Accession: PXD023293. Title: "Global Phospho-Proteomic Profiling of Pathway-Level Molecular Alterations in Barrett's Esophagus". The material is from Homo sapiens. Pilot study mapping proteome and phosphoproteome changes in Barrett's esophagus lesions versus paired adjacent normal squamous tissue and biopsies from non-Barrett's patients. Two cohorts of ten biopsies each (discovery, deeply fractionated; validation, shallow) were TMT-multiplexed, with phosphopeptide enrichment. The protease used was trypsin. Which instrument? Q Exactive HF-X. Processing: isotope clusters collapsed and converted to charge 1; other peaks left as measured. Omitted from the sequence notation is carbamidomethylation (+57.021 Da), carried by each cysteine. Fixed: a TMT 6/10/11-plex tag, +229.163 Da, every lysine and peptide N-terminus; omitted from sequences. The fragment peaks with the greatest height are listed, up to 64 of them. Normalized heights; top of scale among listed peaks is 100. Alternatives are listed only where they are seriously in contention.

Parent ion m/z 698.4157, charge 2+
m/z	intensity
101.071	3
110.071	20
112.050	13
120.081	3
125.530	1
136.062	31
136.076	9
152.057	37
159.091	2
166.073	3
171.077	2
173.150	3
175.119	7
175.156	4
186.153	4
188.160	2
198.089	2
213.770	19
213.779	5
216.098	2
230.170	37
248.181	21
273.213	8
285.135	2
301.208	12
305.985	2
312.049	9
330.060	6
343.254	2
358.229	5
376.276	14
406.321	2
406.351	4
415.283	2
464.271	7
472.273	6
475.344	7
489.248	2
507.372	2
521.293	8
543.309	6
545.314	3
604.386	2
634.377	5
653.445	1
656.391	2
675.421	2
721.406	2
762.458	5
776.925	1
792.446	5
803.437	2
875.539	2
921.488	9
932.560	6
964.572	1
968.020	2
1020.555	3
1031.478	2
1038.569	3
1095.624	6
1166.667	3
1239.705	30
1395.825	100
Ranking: {"AYSVAEAVK": "65%", "AYSVAAEVK": "30%"}
Neutral mass: 1394.817 Da
Ion assignments (best match):
ion	m/z
precursor	1395.825
whole tag	230.170
y1	376.276
b1	301.208
imm(Y)	136.076
b7	921.488
a1	273.213
y2	475.344
b2	464.271
y7	932.560
y8	1095.624
b8	1020.555
y4	675.421
b5	721.406